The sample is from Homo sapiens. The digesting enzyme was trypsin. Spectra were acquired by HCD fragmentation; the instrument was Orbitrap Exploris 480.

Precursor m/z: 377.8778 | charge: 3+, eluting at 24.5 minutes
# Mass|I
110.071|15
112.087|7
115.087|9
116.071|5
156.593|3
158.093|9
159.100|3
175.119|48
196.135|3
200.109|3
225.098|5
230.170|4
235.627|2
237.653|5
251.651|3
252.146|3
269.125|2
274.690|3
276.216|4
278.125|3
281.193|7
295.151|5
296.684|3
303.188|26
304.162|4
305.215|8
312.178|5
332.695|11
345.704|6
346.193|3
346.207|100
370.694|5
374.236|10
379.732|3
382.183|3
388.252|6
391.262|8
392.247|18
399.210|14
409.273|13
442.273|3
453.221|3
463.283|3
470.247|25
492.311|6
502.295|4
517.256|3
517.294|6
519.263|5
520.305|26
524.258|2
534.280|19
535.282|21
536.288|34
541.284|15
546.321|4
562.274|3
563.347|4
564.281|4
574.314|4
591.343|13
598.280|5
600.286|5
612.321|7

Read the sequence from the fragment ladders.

Precursor m/z 377.8778, charge 3+, neutral mass 1130.612 Da.

y series, read from the C-terminus, beginning at water plus a proton (19.018):
y1 175.119: +156.101 = R
y2 312.178: +137.059 = H
y3 399.210: +87.032 = S
y4 470.247: +71.037 = A
y5 541.284: +71.037 = A
y6 612.321: +71.037 = A
End of the y ladder to MH+: 519.30 = perhaps N + T, or Q + S, after taking off the terminal +304.21 (order unknown)

Starting from a proton (1.007), the b series reads from the N-terminus:
b1 392.247: +391.240 = S with the terminal +304.21
b2 520.305: +128.058 = Q
b3 591.343: +71.038 = A

For the matched peptide, (+304.21)-SQAAASHR, the calculated mass is 1130.612 Da.

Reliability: 99%
Peaks accounted for: 110.071 imm H | 112.087 imm R-NH3 | 156.593 y2++ | 158.093 y1-NH3 | 175.119 y1 | 200.109 y3++ | 235.627 y4++ | 295.151 y2-NH3 | 305.215 cleaved tag | 312.178 y2 | 370.694 y7++ | 382.183 y3-NH3 | 392.247 b1 | 399.210 y3 | 453.221 y4-NH3 | 470.247 y4 | 492.311 a2 | 502.295 b2-H2O | 520.305 b2 | 524.258 y5-NH3 | 541.284 y5 | 563.347 a3 | 574.314 b3-NH3 | 591.343 b3 | 612.321 y6